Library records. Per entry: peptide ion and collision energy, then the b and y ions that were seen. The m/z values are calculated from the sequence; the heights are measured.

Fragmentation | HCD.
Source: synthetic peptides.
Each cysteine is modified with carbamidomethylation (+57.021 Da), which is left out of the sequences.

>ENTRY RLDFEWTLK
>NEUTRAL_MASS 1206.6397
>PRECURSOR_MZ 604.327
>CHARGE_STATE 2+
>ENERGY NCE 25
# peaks
147.113(100) = y1
260.197(70) = y2
270.192(6) = b2
331.169(3) = b5^2+
361.245(33) = y3
385.219(58) = b3
424.208(6) = b6^2+
474.732(17) = b7^2+
531.274(1) = b8^2+
532.288(6) = b4
547.324(50) = y4
661.330(65) = b5
676.366(3) = y5
823.435(32) = y6
847.410(35) = b6
938.462(4) = y7
948.457(74) = b7
1051.546(5) = y8
1061.542(75) = b8
END

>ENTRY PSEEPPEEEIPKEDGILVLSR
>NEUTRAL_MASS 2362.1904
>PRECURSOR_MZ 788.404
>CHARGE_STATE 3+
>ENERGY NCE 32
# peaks
175.119(4) = y1
185.092(18) = b2
262.151(3) = y2
314.135(17) = b3
375.235(6) = y3
443.177(32) = b4
474.303(5) = y4
540.230(6) = b5
565.332(2) = y10^2+
587.388(7) = y5
613.859(24) = y11^2+
670.401(3) = y12^2+
734.922(2) = y13^2+
757.493(19) = y7
766.325(3) = b7
799.443(3) = y14^2+
863.965(1) = y15^2+
872.520(9) = y8
895.368(4) = b8
912.491(18) = y16^2+
961.017(100) = y17^2+
1001.563(13) = y9
1024.411(8) = b9
1051.531(1) = b19^2+
1090.060(4) = y19^2+
1129.658(4) = y10
1133.576(9) = y20^2+
1137.495(5) = b10
1226.710(53) = y11
1339.794(5) = y12
1468.837(3) = y13
1823.975(1) = y16
END

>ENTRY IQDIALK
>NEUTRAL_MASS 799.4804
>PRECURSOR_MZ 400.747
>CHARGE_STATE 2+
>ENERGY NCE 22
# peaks
147.113(31) = y1
242.150(36) = b2
260.197(10) = y2
344.205(11) = y6^2+
357.177(7) = b3
444.318(12) = y4
470.261(11) = b4
541.298(6) = b5
559.345(100) = y5
687.404(99) = y6
END

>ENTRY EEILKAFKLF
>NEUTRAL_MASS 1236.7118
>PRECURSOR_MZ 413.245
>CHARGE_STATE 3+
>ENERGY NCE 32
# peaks
166.086(100) = y1
279.170(22) = y2
377.237(86) = y6^2+
407.265(49) = y3
433.779(42) = y7^2+
554.334(36) = y4
625.371(73) = y5
753.466(55) = y6
END

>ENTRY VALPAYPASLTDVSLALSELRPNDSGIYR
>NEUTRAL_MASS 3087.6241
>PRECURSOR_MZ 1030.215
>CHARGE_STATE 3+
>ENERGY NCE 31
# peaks
171.113(9) = b2
175.119(2) = y1
284.197(2) = b3
381.250(1) = b4
452.287(2) = b5
595.320(18) = y5
595.817(2) = y10^2+
615.350(4) = b6
710.347(1) = y6
760.397(1) = y13^2+
795.915(1) = y14^2+
852.457(1) = y15^2+
895.973(5) = y16^2+
921.442(3) = y8
945.508(18) = y17^2+
1003.021(6) = y18^2+
1053.545(13) = y19^2+
1077.544(1) = y9
1110.087(5) = y20^2+
1153.603(10) = y21^2+
1189.122(8) = y22^2+
1190.628(1) = y10
1237.648(100) = y23^2+
1319.180(10) = y24^2+
1319.670(14) = y11
1319.690(14) = b26^2+
1354.698(6) = y25^2+
1403.224(21) = y26^2+
END

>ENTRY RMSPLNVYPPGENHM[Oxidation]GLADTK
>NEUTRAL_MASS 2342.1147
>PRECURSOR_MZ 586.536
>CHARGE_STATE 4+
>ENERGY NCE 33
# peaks
147.113(15) = y1
236.620(4) = b4^2+
248.160(52) = y2
293.163(3) = b5^2+
350.184(10) = b6^2+
363.187(4) = y3
375.181(15) = b3
399.718(8) = b7^2+
434.225(9) = y4
461.550(13) = y13^3+
472.234(5) = b4
481.250(5) = b8^2+
585.318(25) = b5
594.769(4) = y11^2+
604.330(5) = y6
643.296(39) = y12^2+
691.822(100) = y13^2+
699.361(100) = b6
751.365(4) = y7
773.354(14) = y14^2+
798.429(55) = b7
961.492(11) = b8
1285.584(7) = y12
END

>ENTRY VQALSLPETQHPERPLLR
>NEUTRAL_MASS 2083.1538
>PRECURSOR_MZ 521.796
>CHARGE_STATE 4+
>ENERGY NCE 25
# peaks
175.119(1) = y1
228.134(25) = b2
299.171(10) = b3
327.724(1) = y5^2+
339.870(1) = y8^3+
412.255(1) = b4
416.239(1) = y10^3+
440.772(2) = y7^2+
491.604(54) = y12^3+
498.340(1) = y4
499.287(2) = b5
509.301(2) = y8^2+
529.298(10) = y13^3+
558.309(4) = y14^3+
573.331(2) = y9^2+
596.004(5) = y15^3+
599.660(1) = b16^3+
612.372(1) = b6
619.683(9) = y16^3+
623.854(7) = y10^2+
654.441(1) = y5
662.369(1) = y17^3+
688.376(5) = y11^2+
736.902(100) = y12^2+
793.444(6) = y13^2+
836.960(26) = y14^2+
838.467(3) = b8
893.502(1) = y15^2+
END

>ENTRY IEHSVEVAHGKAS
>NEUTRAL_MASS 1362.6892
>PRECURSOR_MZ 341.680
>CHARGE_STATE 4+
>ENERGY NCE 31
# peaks
106.050(57) = y1
167.092(3) = y5^3+
177.087(21) = y2
190.600(6) = b3^2+
234.116(2) = b4^2+
250.135(100) = y5^2+
285.653(45) = y6^2+
305.182(27) = y3
335.188(23) = y7^2+
362.203(91) = y4
374.528(57) = y11^3+
380.193(19) = b3
399.709(32) = y8^2+
417.542(14) = y12^3+
449.243(16) = y9^2+
467.225(7) = b4
492.759(36) = y10^2+
499.262(98) = y5
570.299(51) = y6
669.368(23) = y7
695.336(8) = b6
798.410(33) = y8
897.479(6) = y9
END

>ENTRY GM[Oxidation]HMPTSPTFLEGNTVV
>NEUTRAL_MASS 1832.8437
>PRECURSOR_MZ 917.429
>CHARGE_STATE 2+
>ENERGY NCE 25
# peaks
217.155(7) = y2
342.123(10) = b3
473.164(40) = b4
489.267(3) = y5
608.778(3) = b11^2+
618.309(10) = y6
671.264(13) = b6
673.299(15) = b12^2+
701.810(3) = b13^2+
731.393(4) = y7
758.296(23) = b7
758.832(22) = b14^2+
809.355(100) = b15^2+
858.890(56) = b16^2+
956.396(8) = b9
1076.562(15) = y10
1103.465(16) = b10
1163.594(8) = y11
1216.549(28) = b11
1345.592(27) = b12
1361.695(10) = y13
1402.613(7) = b13
1516.656(9) = b14
END

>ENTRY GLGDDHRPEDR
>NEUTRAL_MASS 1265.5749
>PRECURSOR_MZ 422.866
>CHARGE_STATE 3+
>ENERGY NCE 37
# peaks
171.113(9) = b2
175.119(51) = y1
228.134(1) = b3
290.146(15) = y2
336.675(8) = y5^2+
405.204(100) = y6^2+
419.188(1) = y3
462.718(12) = y7^2+
516.241(34) = y4
548.742(34) = y9^2+
672.342(3) = y5
END

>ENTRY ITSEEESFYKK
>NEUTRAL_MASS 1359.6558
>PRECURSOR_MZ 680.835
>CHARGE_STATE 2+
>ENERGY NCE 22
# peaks
147.113(19) = y1
215.139(49) = b2
275.208(10) = y2
431.214(6) = b4
560.256(8) = b5
573.769(100) = y9^2+
585.340(6) = y4
624.293(67) = y10^2+
776.331(7) = b7
801.414(13) = y6
930.457(25) = y7
1059.499(11) = y8
1146.531(89) = y9
1247.579(18) = y10
END

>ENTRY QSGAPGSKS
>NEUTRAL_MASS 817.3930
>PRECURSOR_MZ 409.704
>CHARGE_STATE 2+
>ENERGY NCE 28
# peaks
106.050(6) = y1
216.098(12) = b2
234.145(11) = y2
238.129(41) = y5^2+
321.177(11) = y3
357.182(9) = b8^2+
378.198(12) = y4
475.251(100) = y5
603.310(20) = y7
690.342(11) = y8
END